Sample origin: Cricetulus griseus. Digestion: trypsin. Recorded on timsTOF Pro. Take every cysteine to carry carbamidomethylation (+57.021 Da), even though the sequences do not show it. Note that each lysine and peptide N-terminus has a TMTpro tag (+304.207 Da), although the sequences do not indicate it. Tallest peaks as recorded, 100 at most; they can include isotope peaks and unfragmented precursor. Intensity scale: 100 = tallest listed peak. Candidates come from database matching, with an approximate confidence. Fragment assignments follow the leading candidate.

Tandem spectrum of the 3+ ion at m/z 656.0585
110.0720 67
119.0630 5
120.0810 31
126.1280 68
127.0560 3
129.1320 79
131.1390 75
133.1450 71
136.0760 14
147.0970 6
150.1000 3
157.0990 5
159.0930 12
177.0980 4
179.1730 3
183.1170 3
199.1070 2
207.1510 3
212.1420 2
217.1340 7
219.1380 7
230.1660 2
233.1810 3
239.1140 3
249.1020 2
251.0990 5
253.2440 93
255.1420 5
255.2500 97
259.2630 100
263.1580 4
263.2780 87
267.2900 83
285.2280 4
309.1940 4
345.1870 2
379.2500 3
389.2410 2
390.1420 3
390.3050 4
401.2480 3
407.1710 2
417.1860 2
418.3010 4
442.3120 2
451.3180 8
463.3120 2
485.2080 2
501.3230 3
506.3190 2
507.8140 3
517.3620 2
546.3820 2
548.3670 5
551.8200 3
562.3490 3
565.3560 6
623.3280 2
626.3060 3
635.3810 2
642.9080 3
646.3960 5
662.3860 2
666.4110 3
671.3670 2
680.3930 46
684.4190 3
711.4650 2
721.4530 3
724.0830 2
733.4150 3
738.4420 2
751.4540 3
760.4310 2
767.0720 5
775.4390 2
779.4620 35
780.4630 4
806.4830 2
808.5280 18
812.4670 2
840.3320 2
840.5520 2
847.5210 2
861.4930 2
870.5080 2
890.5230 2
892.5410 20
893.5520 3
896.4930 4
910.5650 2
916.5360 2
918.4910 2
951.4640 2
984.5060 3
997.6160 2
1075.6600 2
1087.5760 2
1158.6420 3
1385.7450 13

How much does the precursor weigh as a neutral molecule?
Subtract 1.00728 from the m/z and multiply the result by 3: 1965.154 Da.

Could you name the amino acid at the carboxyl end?
The residue is lysine (K).

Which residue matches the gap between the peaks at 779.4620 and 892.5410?
The gap equals 113.0790 and corresponds to leucine or isoleucine (L/I), which has a residue mass of 113.0841.

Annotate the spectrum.
110.0720 is imm H | 120.0810 is imm F | 126.1280 is reporter ion | 129.1320 is reporter ion | 131.1390 is reporter ion | 133.1450 is reporter ion | 390.3050 is a1+ | 418.3010 is b1+ | 451.3180 is y1+ | 565.3560 is b2+ | 635.3810 is y8-NH3++ | 662.3860 is b3-H2O+ | 680.3930 is b3+ | 711.4650 is y3+ | 779.4620 is b4+ | 780.4630 is b4+ 13C | 808.5280 is y4+ | 892.5410 is b5+ | 893.5520 is b5+ 13C | 1158.6420 is b7+

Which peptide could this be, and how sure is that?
{"LFDVLHEPFLK": "almost certain"}

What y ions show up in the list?
y1, y3 and y4.

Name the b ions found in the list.
b1, b2, b3, b4, b5 and b7.

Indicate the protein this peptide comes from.
DNA excision repair protein ERCC-1 (ERCC1, Q9QYP5), residues 280 to 290; number of other genes with the same peptide: 1.

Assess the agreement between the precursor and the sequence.
m/z calculated: 656.0601. Resulting error: -2.4 ppm.